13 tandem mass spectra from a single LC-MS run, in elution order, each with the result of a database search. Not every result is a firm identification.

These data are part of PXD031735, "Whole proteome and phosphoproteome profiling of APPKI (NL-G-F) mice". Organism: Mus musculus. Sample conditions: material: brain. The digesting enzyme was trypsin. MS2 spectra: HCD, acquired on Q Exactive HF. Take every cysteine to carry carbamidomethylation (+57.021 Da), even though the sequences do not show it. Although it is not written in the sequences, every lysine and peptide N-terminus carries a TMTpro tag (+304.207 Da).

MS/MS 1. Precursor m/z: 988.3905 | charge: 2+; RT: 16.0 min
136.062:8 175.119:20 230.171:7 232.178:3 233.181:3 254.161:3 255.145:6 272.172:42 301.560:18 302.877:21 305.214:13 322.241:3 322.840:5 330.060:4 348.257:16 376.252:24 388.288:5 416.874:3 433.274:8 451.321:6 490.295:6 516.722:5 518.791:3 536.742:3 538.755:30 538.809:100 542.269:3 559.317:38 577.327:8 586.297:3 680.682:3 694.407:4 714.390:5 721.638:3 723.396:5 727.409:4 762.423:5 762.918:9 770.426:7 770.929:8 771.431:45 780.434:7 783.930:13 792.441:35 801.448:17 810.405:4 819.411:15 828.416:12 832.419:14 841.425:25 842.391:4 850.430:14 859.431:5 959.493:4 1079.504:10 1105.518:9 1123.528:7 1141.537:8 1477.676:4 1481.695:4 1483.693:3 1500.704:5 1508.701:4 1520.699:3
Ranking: {"AGGS[+79.9663]PASY[+79.9663]HGSTS[+79.9663]PR": "55%", "AGGSPAS[+79.9663]Y[+79.9663]HGSTS[+79.9663]PR": "20%", "AGGS[+79.9663]PAS[+79.9663]YHGSTS[+79.9663]PR": "10%", "something else": "15%"}
The doubt is over which residue is modified.
Measured neutral mass: 1974.766 Da
Fragment annotation (best match): 175.119 (y(1)), 272.172 (y(2)), 376.252 (b(1)), 433.274 (b(2)), 490.295 (b(3)), 254.161 (y(2)-H2O), 255.145 (y(2)-NH3), 586.297 (y(6)-H3PO4), 559.317 (b(4)-H3PO4), 727.409 (b(6)-H3PO4), 348.257 (a(1)), 305.214 (tag ion)

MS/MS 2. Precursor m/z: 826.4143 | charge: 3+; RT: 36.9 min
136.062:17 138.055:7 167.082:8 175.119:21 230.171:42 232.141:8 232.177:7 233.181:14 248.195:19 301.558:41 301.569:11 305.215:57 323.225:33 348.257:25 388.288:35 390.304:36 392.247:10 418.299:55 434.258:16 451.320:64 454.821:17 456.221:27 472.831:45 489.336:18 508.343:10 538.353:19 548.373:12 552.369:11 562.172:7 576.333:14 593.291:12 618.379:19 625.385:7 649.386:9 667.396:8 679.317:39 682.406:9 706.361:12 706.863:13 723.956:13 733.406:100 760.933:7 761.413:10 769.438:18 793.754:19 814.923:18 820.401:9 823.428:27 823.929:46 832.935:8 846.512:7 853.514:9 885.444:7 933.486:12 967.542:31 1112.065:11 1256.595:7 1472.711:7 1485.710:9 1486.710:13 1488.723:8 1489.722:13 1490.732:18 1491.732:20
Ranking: {"IAEDPSRDGPS[+79.9663]PTSGSSK at M+1": "75%", "IAEDPS[+79.9663]RDGPSPTSGSSK at M+1": "25%"}
The doubt is over which residue is modified.
Measured neutral mass: 2476.221 Da (M+1 peak)
Fragment annotation (best match): 451.320 (y(1)), 538.353 (y(2)), 625.385 (y(3)), 682.406 (y(4)), 769.438 (y(5)), 967.542 (y(7)), 418.299 (b(1)), 489.336 (b(2)), 618.379 (b(3)), 733.406 (b(4)), 823.428 (y(14)-H3PO4++), 706.361 (b(11)-H3PO4++), 390.304 (a(1)), 820.401 (precursor-NH3+++), 456.221 (internal DPSR), 305.215 (tag ion), 706.863 (b(11)-H3PO4++ M+1), 823.929 (y(14)-H3PO4++ M+1)

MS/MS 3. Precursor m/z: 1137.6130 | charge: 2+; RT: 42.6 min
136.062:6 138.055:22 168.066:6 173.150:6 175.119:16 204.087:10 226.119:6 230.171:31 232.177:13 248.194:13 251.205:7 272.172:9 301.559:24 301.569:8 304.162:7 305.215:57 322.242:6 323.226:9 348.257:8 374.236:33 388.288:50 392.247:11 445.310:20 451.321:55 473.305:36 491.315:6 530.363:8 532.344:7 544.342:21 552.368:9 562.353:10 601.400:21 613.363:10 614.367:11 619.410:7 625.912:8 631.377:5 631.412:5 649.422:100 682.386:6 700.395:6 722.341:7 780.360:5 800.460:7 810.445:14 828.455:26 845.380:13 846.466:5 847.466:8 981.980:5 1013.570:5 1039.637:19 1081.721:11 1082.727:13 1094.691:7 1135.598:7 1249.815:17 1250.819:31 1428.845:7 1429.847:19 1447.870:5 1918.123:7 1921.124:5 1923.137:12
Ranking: {"SVAS[+79.9663]S[+79.9663]QPAKPTK at M+1": "90%", "S[+79.9663]VASS[+79.9663]QPAKPTK at M+1": "5%"}
The doubt is over which residue is modified.
Modified residues: phosphorylation on S4 and phosphorylation on S5 | Share of listed intensity explained: 42% | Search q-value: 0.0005 | Measured neutral mass: 2273.211 Da (M+1 peak) | Order not fixed by the main ion series: S4-Q6, P7-A8
Fragment annotation (best match): 451.321 (y(1)), 552.368 (y(2)), 649.422 (y(3)), 1081.721 (y(4)), 1249.815 (y(6)), 392.247 (b(1)), 491.315 (b(2)), 562.353 (b(3)), 631.412 (y(3)-H2O), 473.305 (b(2)-H2O), 544.342 (b(3)-H2O), 631.377 (b(4)-H3PO4), 601.400 (internal PAK), 305.215 (tag ion), 1082.727 (y(4) M+1), 1250.819 (y(6) M+1)

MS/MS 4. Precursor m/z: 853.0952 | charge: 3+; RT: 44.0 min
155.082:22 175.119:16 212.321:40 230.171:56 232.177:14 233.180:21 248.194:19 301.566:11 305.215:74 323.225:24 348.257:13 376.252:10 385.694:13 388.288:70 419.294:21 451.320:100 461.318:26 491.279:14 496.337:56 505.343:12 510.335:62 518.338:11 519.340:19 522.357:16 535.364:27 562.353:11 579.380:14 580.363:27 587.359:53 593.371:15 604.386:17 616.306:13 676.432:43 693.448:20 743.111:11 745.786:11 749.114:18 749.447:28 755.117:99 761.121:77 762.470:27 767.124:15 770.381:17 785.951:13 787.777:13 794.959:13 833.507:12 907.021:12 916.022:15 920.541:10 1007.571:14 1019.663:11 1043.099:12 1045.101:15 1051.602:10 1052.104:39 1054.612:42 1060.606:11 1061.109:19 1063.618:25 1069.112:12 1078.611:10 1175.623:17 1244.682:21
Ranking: {"RGS[+79.9663]KPS[+79.9663]ASSAS[+79.9663]LEK": "95%"}
Modified residues: phosphorylation on S3, phosphorylation on S6 and phosphorylation on S11 | Precursor mass error: +2.5 ppm | Share of listed intensity explained: 30% | Measured neutral mass: 2556.264 Da | Order not fixed by the main ion series: S3-S8, S9-S11
Fragment annotation: 451.320 (y(1)), 580.363 (y(2)), 693.448 (y(3)), 461.318 (b(1)), 518.338 (b(2)), 770.381 (b(8)++), 562.353 (y(2)-H2O), 762.470 (y(4)-H3PO4), 833.507 (y(5)-H3PO4), 920.541 (y(6)-H3PO4), 1007.571 (y(7)-H3PO4), 1078.611 (y(8)-H3PO4), 587.359 (b(3)-H3PO4), 1019.663 (b(4)-H3PO4), 510.335 (b(4)-H3PO4++), 305.215 (tag ion)

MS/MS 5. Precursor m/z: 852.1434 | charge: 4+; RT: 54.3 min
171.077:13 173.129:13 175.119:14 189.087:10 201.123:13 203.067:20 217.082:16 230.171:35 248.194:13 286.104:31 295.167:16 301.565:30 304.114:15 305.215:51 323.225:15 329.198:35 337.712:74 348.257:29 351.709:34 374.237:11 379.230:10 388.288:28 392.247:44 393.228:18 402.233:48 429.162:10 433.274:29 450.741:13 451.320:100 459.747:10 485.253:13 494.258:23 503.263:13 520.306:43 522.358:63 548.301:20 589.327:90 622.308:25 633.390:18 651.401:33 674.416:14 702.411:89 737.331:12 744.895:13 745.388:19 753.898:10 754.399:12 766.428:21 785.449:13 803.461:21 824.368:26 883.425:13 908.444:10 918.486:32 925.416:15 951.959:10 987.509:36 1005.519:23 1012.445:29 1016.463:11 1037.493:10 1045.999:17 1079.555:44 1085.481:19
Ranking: {"SQS[+79.9663]LTN[+0.9840]S[+79.9663]LSTSDTSHRGTPSEDEAK at M+1": "70%", "SQS[+79.9663]LTNSLSTSDTSHRGT[+79.9663]PSEDEAK at M+2": "10%", "something else": "20%"}
Measured neutral mass: 3404.544 Da (M+1 peak)
Fragment annotation (best match): 451.320 (y(1)), 522.358 (y(2)), 651.401 (y(3)), 766.428 (y(4)), 1079.555 (y(7)), 392.247 (b(1)), 520.306 (b(2)), 1016.463 (b(6)), 633.390 (y(3)-H2O), 908.444 (y(14)-H2O++), 951.959 (y(15)-H2O++), 1045.999 (y(17)-H2O++), 589.327 (b(3)-H3PO4), 702.411 (b(4)-H3PO4), 803.461 (b(5)-H3PO4), 883.425 (b(5)-H2O), 918.486 (b(6)-H3PO4), 1085.481 (b(7)-H3PO4), 171.077 (internal ST-H2O), 173.129 (internal LS-CO), 189.087 (internal ST), 201.123 (internal LS), 203.067 (internal SD), 217.082 (internal TN[+0.9840]), 286.104 (internal TSD-H2O), 304.114 (internal TSD), 429.162 (internal PSED), 305.215 (tag ion)

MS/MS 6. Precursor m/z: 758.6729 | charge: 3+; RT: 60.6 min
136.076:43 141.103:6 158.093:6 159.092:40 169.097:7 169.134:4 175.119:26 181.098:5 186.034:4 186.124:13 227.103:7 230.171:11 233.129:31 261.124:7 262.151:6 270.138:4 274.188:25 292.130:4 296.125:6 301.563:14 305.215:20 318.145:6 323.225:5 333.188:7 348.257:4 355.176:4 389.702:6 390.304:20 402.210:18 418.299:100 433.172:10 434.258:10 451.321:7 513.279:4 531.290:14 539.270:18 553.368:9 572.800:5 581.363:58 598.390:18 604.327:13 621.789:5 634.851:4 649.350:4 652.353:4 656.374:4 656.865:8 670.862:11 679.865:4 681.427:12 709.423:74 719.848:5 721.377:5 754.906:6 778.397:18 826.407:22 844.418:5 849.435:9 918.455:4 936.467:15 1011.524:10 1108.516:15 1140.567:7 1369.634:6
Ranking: {"LYQPYGDSAGS[+79.9663]LHS[+79.9663]ASR at M+1": "40%", "LYQPYGDS[+79.9663]AGSLHS[+79.9663]ASR at M+1": "25%", "LYQPY[+79.9663]GDSAGSLHS[+79.9663]ASR at M+1": "25%"}
The doubt is over which residue is modified.
Measured neutral mass: 2272.997 Da (M+1 peak)
Fragment annotation (best match): 175.119 (y(1)), 262.151 (y(2)), 333.188 (y(3)), 418.299 (b(1)), 581.363 (b(2)), 709.423 (b(3)), 158.093 (y(1)-NH3), 402.210 (y(4)-H3PO4), 539.270 (y(5)-H3PO4), 270.138 (y(5)-H3PO4++), 652.353 (y(6)-H3PO4), 390.304 (a(1)), 553.368 (a(2)), 681.427 (a(3)), 233.129 (internal PY-CO), 261.124 (internal PY), 292.130 (internal YQ), 318.145 (internal PYG), 433.172 (internal PYGD), 136.076 (immonium Y), 305.215 (tag ion)

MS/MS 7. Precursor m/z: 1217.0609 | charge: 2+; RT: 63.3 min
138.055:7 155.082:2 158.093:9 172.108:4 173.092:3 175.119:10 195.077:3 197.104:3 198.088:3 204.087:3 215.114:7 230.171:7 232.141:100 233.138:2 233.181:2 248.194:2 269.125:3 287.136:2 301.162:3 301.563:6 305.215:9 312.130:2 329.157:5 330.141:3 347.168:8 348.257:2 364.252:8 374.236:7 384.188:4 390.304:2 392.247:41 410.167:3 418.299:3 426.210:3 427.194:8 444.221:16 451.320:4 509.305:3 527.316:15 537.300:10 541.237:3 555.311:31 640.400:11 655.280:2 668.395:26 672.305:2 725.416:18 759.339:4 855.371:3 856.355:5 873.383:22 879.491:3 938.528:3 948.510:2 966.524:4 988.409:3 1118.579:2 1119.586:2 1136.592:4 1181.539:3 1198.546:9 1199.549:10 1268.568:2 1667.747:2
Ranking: {"SYLGPGSTSPLDNS[+79.9663]NNPN[+0.9840]GR at M+1": "80%", "something else": "20%"}
Measured neutral mass: 2432.107 Da (M+1 peak)
Fragment annotation: 175.119 (y(1)), 232.141 (y(2)), 347.168 (y(3)), 444.221 (y(4)), 672.305 (y(6)), 392.247 (b(1)), 555.311 (b(2)), 668.395 (b(3)), 725.416 (b(4)), 879.491 (b(6)), 966.524 (b(7)), 158.093 (y(1)-NH3), 215.114 (y(2)-NH3), 329.157 (y(3)-H2O), 330.141 (y(3)-NH3), 426.210 (y(4)-H2O), 427.194 (y(4)-NH3), 541.237 (y(5)-NH3), 655.280 (y(6)-NH3), 855.371 (y(8)-H3PO4), 537.300 (b(2)-H2O), 948.510 (b(7)-H2O), 1136.592 (b(9)-H2O), 364.252 (a(1)), 527.316 (a(2)), 640.400 (a(3)), 938.528 (a(7)), 155.082 (internal GP), 305.215 (tag ion)

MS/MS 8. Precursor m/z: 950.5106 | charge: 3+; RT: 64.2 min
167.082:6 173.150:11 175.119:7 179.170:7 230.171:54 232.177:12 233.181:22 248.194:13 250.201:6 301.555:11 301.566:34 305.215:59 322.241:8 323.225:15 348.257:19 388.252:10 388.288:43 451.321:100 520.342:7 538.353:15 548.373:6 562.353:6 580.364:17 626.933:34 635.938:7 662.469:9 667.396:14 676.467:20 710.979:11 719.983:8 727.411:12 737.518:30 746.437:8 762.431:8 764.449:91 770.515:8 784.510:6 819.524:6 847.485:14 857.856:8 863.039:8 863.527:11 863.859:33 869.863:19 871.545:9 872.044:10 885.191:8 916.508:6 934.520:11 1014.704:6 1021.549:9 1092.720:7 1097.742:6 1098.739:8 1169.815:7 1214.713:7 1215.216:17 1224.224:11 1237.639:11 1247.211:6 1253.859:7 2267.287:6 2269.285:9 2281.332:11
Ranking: {"KKT[+79.9663]VSFS[+79.9663]SM[+15.9949]PSEK at M+1": "50%", "KKT[+79.9663]VSFSS[+79.9663]M[+15.9949]PSEK at M+1": "40%"}
The doubt is over which residue is modified.
Measured neutral mass: 2848.510 Da (M+1 peak)
Fragment annotation (best match): 451.321 (y(1)), 580.364 (y(2)), 667.396 (y(3)), 764.449 (y(4)), 737.518 (b(1)), 1169.815 (b(2)), 562.353 (y(2)-H2O), 746.437 (y(4)-H2O), 847.485 (y(5)-CH4SO), 934.520 (y(6)-CH4SO), 626.933 (b(3)-H3PO4++), 676.467 (b(4)-H3PO4++), 719.983 (b(5)-H3PO4++), 305.215 (tag ion)

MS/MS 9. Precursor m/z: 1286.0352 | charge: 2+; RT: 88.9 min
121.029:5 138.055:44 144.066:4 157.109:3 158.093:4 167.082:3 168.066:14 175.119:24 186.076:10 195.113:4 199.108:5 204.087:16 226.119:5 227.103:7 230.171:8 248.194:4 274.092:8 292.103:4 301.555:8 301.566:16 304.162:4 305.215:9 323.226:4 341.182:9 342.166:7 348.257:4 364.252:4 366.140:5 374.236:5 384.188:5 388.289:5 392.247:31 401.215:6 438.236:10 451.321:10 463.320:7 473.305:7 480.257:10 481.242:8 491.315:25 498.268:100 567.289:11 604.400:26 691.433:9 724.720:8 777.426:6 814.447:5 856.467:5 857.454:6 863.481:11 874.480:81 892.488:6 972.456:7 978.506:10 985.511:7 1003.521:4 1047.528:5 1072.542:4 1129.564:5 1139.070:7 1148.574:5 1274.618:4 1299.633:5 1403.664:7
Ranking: {"SVLSGDDS[+79.9663]TGS[+79.9663]EPPLS[+79.9663]PPER": "80%", "SVLSGDDST[+79.9663]GS[+79.9663]EPPLS[+79.9663]PPER": "10%", "SVLSGDDS[+79.9663]T[+79.9663]GSEPPLS[+79.9663]PPER": "10%"}
The doubt is over which residue is modified.
Measured neutral mass: 2570.056 Da
Fragment annotation (best match): 175.119 (y(1)), 304.162 (y(2)), 401.215 (y(3)), 498.268 (y(4)), 972.456 (y(8)), 392.247 (b(1)), 491.315 (b(2)), 604.400 (b(3)), 691.433 (b(4)), 863.481 (b(6)), 978.506 (b(7)), 157.109 (y(1)-H2O), 158.093 (y(1)-NH3), 384.188 (y(3)-NH3), 480.257 (y(4)-H2O), 481.242 (y(4)-NH3), 567.289 (y(5)-H3PO4), 777.426 (y(7)-H3PO4), 874.480 (y(8)-H3PO4), 1003.521 (y(9)-H3PO4), 473.305 (b(2)-H2O), 1047.528 (b(8)-H3PO4), 1148.574 (b(9)-H3PO4), 364.252 (a(1)), 463.320 (a(2)), 195.113 (internal PP), 199.108 (internal EP-CO), 227.103 (internal EP), 305.215 (tag ion)

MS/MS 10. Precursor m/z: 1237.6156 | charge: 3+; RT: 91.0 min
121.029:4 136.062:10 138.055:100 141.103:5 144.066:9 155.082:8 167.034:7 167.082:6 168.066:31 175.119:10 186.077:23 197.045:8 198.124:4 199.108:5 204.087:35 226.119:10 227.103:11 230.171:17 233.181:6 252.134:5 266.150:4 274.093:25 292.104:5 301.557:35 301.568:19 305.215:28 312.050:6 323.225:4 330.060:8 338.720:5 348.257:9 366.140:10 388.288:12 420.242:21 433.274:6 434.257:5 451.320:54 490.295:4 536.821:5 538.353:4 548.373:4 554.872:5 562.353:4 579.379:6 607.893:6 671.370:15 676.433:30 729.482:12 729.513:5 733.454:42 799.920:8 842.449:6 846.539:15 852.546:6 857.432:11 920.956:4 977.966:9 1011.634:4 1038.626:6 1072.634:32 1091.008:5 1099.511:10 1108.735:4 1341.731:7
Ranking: {"DKWSTDQEDGS[+79.9663]DQDLAGTPELGPQK at M+1": "95%", "DKWSTDQEDGSDQDLAGT[+79.9663]PELGPQK at M+1": "5%"}
The doubt is over which residue is modified.
Modified residues: phosphorylation on S11 | Share of listed intensity explained: 37% | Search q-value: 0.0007 | Measured neutral mass: 3709.825 Da (M+1 peak) | Order not fixed by the main ion series: S4-D6, Q7-E8, G10-T18, P19-E20
Fragment annotation (best match): 451.320 (y(1)), 579.379 (y(2)), 676.433 (y(3)), 338.720 (y(3)++), 733.454 (y(4)), 846.539 (y(5)), 1072.634 (y(7)), 536.821 (y(7)++), 420.242 (b(1)), 852.546 (b(2)), 1038.626 (b(3)), 1341.731 (b(6)), 671.370 (b(6)++), 799.920 (b(8)++), 857.432 (b(9)++), 562.353 (y(2)-NH3), 977.966 (b(12)-H3PO4++), 1099.511 (b(14)-H3PO4++), 305.215 (tag ion)

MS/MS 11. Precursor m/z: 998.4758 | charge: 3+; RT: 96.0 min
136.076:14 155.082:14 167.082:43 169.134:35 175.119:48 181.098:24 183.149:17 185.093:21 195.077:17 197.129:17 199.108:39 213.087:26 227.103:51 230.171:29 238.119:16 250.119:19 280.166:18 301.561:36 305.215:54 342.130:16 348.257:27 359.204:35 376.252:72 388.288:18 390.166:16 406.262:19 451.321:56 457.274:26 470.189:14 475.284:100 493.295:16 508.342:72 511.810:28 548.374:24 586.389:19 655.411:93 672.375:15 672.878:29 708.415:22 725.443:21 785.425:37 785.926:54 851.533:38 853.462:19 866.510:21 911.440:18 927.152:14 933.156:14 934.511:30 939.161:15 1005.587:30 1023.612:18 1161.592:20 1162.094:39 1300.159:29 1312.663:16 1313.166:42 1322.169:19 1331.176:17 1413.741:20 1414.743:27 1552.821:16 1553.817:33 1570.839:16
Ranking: {"TS[+79.9663]PCQS[+79.9663]PTVPEYSAPSLPIRPSR at M+2": "75%", "TSPCQS[+79.9663]PT[+79.9663]VPEYSAPSLPIRPSR at M+2": "10%", "something else": "15%"}
The doubt is over which residue is modified.
Measured neutral mass: 2992.406 Da (M+2 peak)
Fragment annotation (best match): 175.119 (y(1)), 359.204 (y(3)), 725.443 (y(6)), 511.810 (y(9)++), 672.375 (y(12)++), 785.425 (y(14)++), 406.262 (b(1)), 708.415 (y(6)-NH3), 1005.587 (y(9)-NH3), 1552.821 (y(14)-NH3), 475.284 (b(2)-H3PO4), 390.166 (internal PEY), 136.076 (immonium Y), 305.215 (tag ion), 672.878 (y(12)++ M+1), 785.926 (y(14)++ M+1), 1553.817 (y(14)-NH3 M+1)

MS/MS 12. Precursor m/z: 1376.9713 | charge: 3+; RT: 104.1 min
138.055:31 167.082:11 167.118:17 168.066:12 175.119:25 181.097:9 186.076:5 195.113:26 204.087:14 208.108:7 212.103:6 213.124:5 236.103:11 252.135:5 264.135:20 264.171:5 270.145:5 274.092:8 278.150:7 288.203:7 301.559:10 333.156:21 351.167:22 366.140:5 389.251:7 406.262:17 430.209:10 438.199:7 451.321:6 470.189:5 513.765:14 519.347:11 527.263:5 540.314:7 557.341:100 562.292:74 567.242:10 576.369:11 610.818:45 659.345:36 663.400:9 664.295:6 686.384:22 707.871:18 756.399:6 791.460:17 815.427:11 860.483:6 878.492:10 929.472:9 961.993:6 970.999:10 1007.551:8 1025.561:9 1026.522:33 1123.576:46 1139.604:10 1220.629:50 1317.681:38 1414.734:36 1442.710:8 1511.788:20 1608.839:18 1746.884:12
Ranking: {"TLGSQSFNTSDSTM[+15.9949]LT[+79.9663]PPSS[+79.9663]PPPPPPPNEEPATLR at M+1": "25%", "TLGSQSFNTSDS[+79.9663]TM[+15.9949]LTPPSS[+79.9663]PPPPPPPNEEPATLR at M+1": "15%", "TLGSQSFNTSDS[+79.9663]TM[+15.9949]LT[+79.9663]PPSSPPPPPPPNEEPATLR at M+1": "10%", "TLGSQSFNTSDSTM[+15.9949]LTPPS[+79.9663]S[+79.9663]PPPPPPPNEEPATLR at M+1": "10%", "something else": "40%"}
The doubt is over which residue is modified.
Measured neutral mass: 4127.892 Da (M+1 peak)
Fragment annotation (best match): 175.119 (y(1)), 288.203 (y(2)), 389.251 (y(3)), 557.341 (y(5)), 686.384 (y(6)), 815.427 (y(7)), 929.472 (y(8)), 1026.522 (y(9)), 513.765 (y(9)++), 1123.576 (y(10)), 562.292 (y(10)++), 1220.629 (y(11)), 610.818 (y(11)++), 1317.681 (y(12)), 659.345 (y(12)++), 1414.734 (y(13)), 707.871 (y(13)++), 1511.788 (y(14)), 756.399 (y(14)++), 1608.839 (y(15)), 406.262 (b(1)), 519.347 (b(2)), 576.369 (b(3)), 663.400 (b(4)), 791.460 (b(5)), 878.492 (b(6)), 1025.561 (b(7)), 1139.604 (b(8)), 1442.710 (b(11)), 540.314 (y(5)-NH3), 860.483 (b(6)-H2O), 1007.551 (b(7)-H2O), 167.118 (internal PP-CO), 195.113 (internal PP), 212.103 (internal PN), 252.135 (internal PAT-H2O), 270.145 (internal PAT), 438.199 (internal PPNE), 470.189 (internal PNEE), 567.242 (internal PPNEE), 664.295 (internal PPPNEE)

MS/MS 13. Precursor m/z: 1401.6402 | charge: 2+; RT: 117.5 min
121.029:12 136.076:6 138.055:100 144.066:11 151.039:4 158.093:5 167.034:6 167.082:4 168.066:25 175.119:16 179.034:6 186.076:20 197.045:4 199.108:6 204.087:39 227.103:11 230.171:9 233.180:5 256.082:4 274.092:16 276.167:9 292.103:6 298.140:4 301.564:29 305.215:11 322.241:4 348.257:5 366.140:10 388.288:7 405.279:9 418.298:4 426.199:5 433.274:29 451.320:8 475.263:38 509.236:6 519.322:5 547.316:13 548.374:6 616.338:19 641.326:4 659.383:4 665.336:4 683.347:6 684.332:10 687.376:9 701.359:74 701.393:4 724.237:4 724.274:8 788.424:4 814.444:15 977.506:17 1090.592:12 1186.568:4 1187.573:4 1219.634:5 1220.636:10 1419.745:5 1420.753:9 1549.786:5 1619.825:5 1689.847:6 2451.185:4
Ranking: {"QNS[+79.9663]ATES[+79.9663]AESIEIYIPEAQTR at M+1": "85%", "QNSAT[+79.9663]ES[+79.9663]AESIEIYIPEAQTR at M+1": "5%"}
The doubt is over which residue is modified.
Modified residues: phosphorylation on S3 and phosphorylation on S7 | Share of listed intensity explained: 48% | Measured neutral mass: 2801.266 Da (M+1 peak) | Order not fixed by the main ion series: S3-S7, A8-E9, S10-I11, P16-E17, A18-Q19
Fragment annotation (best match): 175.119 (y(1)), 276.167 (y(2)), 475.263 (y(4)), 701.359 (y(6)), 814.444 (y(7)), 977.506 (y(8)), 1090.592 (y(9)), 1219.634 (y(10)), 1419.745 (y(12)), 1619.825 (y(14)), 433.274 (b(1)), 547.316 (b(2)), 158.093 (y(1)-NH3), 683.347 (y(6)-H2O), 684.332 (y(6)-NH3), 616.338 (b(3)-H3PO4), 687.376 (b(4)-H3PO4), 788.424 (b(5)-H3PO4), 405.279 (a(1)), 519.322 (a(2)), 199.108 (internal PE-CO), 227.103 (internal PE), 298.140 (internal PEA), 426.199 (internal PEAQ), 136.076 (immonium Y), 305.215 (tag ion), 1220.636 (y(10) M+1), 1420.753 (y(12) M+1)